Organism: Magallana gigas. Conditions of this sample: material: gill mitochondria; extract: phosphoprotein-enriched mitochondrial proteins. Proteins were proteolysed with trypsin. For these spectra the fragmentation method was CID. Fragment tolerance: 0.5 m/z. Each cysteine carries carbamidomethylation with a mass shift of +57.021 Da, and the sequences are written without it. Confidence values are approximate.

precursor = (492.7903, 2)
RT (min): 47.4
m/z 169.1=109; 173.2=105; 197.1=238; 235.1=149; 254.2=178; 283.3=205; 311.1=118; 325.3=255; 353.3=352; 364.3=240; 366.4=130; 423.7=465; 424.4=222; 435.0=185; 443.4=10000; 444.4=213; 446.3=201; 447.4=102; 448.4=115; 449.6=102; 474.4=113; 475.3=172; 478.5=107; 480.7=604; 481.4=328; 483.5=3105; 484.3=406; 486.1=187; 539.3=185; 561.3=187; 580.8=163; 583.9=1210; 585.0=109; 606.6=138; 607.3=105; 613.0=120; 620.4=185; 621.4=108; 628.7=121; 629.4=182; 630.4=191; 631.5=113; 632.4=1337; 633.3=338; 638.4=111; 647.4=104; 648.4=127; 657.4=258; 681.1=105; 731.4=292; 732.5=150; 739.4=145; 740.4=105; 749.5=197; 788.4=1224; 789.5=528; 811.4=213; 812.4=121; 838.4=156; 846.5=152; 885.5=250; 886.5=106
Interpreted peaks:
197.1: b2
325.3: a4
353.3: b4
424.4: b5
443.4: y9 2+
446.3: y4
483.5: parent-H2O 2+
632.4: y6
633.3: y6 13C
731.4: y7
732.5: y7 13C
788.4: y8
789.5: y8 13C
885.5: y9
886.5: y9 13C
Sequence: VPGVADTVVK
Est. probability: 0.98
Mods: none
Molecular formula: C44H77N11O14
Theoretical neutral mass: 983.5651 Da
Precursor mass error: +0.9 ppm
Explained intensity: 67%
Backbone bonds with an ion: 6 of 9
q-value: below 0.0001
Measured neutral mass: 983.566 Da
Stretches of unproven order: T7-K10